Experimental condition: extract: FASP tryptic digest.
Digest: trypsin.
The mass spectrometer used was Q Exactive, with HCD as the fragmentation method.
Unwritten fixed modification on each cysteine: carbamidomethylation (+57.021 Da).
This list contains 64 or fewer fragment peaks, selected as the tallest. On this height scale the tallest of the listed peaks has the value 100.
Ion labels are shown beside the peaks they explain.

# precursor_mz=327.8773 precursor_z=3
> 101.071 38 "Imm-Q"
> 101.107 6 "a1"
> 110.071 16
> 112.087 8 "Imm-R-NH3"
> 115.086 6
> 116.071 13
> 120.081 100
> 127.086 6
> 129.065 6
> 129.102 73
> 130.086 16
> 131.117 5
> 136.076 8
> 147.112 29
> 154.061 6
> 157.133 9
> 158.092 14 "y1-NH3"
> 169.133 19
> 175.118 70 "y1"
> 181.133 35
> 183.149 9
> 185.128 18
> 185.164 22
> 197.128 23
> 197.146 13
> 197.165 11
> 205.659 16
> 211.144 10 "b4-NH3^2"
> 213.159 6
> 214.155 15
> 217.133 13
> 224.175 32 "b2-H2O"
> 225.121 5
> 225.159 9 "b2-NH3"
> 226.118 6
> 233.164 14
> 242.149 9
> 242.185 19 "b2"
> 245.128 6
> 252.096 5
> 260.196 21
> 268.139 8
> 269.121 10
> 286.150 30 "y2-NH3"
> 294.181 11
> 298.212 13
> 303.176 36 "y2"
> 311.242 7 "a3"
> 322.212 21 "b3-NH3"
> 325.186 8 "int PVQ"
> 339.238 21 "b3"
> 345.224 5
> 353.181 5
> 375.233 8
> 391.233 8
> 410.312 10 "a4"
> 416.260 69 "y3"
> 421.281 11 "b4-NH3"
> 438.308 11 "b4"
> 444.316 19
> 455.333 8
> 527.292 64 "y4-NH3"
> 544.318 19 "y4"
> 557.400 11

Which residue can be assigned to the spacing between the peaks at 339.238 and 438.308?
The interval measures 99.070 and matches valine (V), residue mass 99.068.

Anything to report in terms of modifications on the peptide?
Nope.

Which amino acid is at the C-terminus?
R, arginine.

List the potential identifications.
KLPVQLQR
Estimated probability: 99%
Other possibilities: nothing close

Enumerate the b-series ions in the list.
b2, b3 and b4.